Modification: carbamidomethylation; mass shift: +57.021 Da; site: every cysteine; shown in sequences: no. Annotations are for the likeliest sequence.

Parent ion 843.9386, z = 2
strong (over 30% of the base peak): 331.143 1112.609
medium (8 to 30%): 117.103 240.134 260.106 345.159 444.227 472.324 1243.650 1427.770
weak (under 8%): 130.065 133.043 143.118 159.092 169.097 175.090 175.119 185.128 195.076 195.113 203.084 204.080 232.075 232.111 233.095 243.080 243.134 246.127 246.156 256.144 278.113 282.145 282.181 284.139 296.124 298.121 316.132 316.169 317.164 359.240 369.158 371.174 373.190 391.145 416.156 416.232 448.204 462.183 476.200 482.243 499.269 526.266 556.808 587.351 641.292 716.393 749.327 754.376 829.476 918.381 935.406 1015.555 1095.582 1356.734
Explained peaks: 133.043 = immonium C(cam); 159.092 = immonium W; 175.119 = y1; 185.128 = AL internal; 204.080 = CA-CO internal; 232.075 = CA internal; 232.111 = a2; 243.134 = IE internal; 246.156 = y2; 256.144 = PW-CO internal; 260.106 = b2; 284.139 = PW internal; 316.169 = ALM internal; 331.143 = b3; 345.159 = CAL internal; 359.240 = y3; 416.232 = a4; 444.227 = b4; 472.324 = y4; 476.200 = CALM internal; 526.266 = PWIE internal; 556.808 = y9(2+); 587.351 = y5; 641.292 = PWIED internal; 716.393 = y6; 754.376 = PWIEDI internal; 829.476 = y7; 1015.555 = y8; 1095.582 = y9-NH3; 1112.609 = y9; 1243.650 = y10; 1356.734 = y11; 1427.770 = y12
Ranked matches: {"VCALMPWIEDILAR": 0.99}
Precursor mass error: -0.4 ppm | Matched intensity: 75% | Protein: trypsin (LOC115566650, A0A671WIX1)

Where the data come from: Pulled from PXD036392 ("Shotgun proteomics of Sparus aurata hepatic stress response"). The sample was prepared from Sparus aurata. Liver proteins extracted in urea/thiourea/CHAPS, cleaned up, SP3 digestion with Trypsin/LysC; 500 ng peptides on nanoLC (50 cm C18 EASY-Spray) coupled to Q Exactive, positive-mode DDA top-10 HCD, label-free. Sample details: material: liver; trial: net handling; time: 45 days. Digested with trypsin. These spectra were measured on Q Exactive.